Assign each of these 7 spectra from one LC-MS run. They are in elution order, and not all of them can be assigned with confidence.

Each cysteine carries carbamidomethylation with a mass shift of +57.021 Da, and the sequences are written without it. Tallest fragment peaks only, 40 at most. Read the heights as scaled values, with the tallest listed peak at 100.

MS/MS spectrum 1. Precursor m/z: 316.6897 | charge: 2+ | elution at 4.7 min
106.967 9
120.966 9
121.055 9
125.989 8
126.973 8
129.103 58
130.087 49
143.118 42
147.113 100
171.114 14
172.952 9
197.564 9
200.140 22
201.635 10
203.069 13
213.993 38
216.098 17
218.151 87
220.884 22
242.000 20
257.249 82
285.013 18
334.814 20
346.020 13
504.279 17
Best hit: not identified

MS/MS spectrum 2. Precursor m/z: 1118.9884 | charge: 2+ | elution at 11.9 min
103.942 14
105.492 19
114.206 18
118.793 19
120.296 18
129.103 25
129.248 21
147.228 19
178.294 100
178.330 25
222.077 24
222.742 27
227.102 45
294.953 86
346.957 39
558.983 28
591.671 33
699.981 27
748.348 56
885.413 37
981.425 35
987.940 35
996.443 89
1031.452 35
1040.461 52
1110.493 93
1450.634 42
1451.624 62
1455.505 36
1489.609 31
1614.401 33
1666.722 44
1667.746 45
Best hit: SASPEVSEGHENQHGQESEAK
Est. probability: 90%
Elemental formula: C89H137N29O39; Calculated monoisotopic mass: 2235.9628 Da; Cleavages seen: 6 of 20; Protein's organism: Homo sapiens
Explained peaks: 1110.493 precursor-NH3(2+), 996.443 y18(2+), 748.348 y7, 1666.722 y15, 1450.634 y13, 885.413 y8, 1031.452 y19-NH3(2+), 981.425 b10, 987.940 y18-NH3(2+), 1489.609 b14, 129.103 y1-H2O

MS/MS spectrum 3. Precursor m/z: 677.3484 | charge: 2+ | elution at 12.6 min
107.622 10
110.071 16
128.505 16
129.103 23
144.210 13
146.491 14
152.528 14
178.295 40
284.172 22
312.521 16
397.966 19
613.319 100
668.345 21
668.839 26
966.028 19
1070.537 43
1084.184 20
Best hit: unidentified

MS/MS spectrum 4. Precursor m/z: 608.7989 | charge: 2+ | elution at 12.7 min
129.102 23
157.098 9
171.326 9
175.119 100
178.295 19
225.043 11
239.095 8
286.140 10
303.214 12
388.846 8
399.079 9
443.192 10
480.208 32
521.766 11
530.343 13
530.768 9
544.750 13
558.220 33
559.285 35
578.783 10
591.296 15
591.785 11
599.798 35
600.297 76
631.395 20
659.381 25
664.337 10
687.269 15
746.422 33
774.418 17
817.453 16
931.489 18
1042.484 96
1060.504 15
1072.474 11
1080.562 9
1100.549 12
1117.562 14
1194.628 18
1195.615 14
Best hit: unidentified

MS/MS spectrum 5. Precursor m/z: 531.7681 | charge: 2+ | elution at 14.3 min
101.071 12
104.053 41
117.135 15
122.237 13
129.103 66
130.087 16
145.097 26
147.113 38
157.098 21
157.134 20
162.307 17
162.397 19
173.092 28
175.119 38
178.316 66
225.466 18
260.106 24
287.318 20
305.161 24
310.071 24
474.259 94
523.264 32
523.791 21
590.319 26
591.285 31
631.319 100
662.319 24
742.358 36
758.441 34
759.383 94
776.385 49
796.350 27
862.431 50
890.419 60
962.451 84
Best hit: unidentified

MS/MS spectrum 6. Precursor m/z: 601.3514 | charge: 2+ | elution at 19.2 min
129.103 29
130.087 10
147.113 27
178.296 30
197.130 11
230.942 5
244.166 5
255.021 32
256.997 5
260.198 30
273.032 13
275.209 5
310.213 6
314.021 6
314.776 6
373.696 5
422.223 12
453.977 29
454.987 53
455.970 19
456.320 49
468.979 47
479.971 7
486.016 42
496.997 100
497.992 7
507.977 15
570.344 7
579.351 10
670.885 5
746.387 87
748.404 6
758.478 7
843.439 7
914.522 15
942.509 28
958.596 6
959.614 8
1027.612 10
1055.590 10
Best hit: TIRYPDPVIK
Est. probability: 70%
Runners-up: something unlisted (30%)
Explained peaks: 746.387 b6, 456.320 y4, 260.198 y2, 129.103 y1-H2O, 942.509 b8, 147.113 y1, 422.223 b7(2+), 197.130 b2-H2O, 130.087 y1-NH3, 1055.590 b9, 843.439 b7, 310.213 int PVI, 373.696 b6(2+)

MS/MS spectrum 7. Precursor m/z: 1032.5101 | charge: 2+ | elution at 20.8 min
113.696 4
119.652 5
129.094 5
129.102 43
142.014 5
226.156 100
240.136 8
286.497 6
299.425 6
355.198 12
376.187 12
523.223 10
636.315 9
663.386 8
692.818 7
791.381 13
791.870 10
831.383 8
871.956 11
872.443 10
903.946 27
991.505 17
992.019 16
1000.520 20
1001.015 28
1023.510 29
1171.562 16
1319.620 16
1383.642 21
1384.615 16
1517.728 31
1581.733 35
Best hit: EKPKPTPDYLMQLM[Oxidation]NDK
Est. probability: 90%
Elemental formula: C90H146N22O29S2; Calculated monoisotopic mass: 2063.0067 Da; Cleavages seen: 8 of 16; Protein's organism: Homo sapiens
Explained peaks: 129.102 y1-H2O, 1581.733 y13, 1023.510 precursor-H2O(2+), 1001.015 precursor-CH4SO(2+) iso1, 903.946 y15(2+), 1383.642 y11, 1000.520 precursor-CH4SO(2+), 1171.562 y9, 791.381 y13(2+), 355.198 b3, 376.187 y3, 871.956 y15-CH4SO(2+), 523.223 y4, 636.315 y5, 663.386 b6-H2O, 240.136 b2-H2O

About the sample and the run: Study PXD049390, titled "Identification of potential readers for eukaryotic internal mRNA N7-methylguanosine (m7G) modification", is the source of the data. The sample originates from Homo sapiens. Sample details: strain: HepG2; material: cell lysate; extract: biotinylated RNA probe streptavidin pull-down; fraction: gel band 07. For digestion, trypsin was used. The instrument in this experiment was Orbitrap Fusion Lumos.